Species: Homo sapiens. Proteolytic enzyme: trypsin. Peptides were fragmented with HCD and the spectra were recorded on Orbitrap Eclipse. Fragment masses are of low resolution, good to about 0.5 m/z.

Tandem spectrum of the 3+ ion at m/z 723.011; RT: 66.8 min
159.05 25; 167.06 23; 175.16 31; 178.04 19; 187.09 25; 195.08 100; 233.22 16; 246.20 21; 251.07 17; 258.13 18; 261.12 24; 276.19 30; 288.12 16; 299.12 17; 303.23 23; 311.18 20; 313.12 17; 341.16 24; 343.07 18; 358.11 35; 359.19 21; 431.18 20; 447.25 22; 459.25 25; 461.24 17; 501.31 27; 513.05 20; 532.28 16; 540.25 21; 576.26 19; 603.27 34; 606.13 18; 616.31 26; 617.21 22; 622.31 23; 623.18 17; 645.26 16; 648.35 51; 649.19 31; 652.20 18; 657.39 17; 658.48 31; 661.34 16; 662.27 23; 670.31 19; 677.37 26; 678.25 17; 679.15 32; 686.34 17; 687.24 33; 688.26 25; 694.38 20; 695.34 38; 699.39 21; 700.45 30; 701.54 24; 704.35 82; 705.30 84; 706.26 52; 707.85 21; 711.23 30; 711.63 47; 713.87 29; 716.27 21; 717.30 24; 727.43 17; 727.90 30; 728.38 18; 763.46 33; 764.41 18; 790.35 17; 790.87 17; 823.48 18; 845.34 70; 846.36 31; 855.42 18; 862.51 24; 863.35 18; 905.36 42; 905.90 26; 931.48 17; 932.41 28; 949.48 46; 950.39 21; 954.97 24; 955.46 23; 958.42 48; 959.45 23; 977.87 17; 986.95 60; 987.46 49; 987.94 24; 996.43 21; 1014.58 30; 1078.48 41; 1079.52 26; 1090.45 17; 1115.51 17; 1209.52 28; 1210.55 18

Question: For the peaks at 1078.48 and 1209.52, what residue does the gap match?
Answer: The gap comes to 131.04. The residue that fits is methionine (M), residue mass 131.04.

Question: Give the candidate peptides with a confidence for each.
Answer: GHYTEGAELMESVM(ox)DVVRK [99%]

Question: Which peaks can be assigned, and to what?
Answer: a2 at 167.06 | b2 at 195.08 | y2 at 303.23 | b3 at 358.11 | a4 at 431.18 | b4 at 459.25 | y4 at 501.31 | y9²⁺ at 540.25 | y5 at 616.31 | b6 at 645.26 | y17³⁺ at 658.48 | y18³⁺ at 704.35 | b7 at 716.27 | y6 at 763.46 | y6 iso1 at 764.41 | y14²⁺ at 790.35 | b8 at 845.34 | b8 iso1 at 846.36 | y7 at 862.51 | y16²⁺ at 905.36 | y8-H2O at 931.48 | y8 at 949.48 | y8 iso1 at 950.39 | b9 at 958.42 | b9 iso1 at 959.45 | y17²⁺ at 986.95 | y9 at 1078.48 | y9 iso1 at 1079.52 | y10 at 1209.52 | y10 iso1 at 1210.55

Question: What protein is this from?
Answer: Tubulin beta-8 chain (TUBB8, Q3ZCM7), residues 104 to 122.

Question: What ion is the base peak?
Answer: m/z 195.08 is b2: the first 2 residues (GH), charge 1+.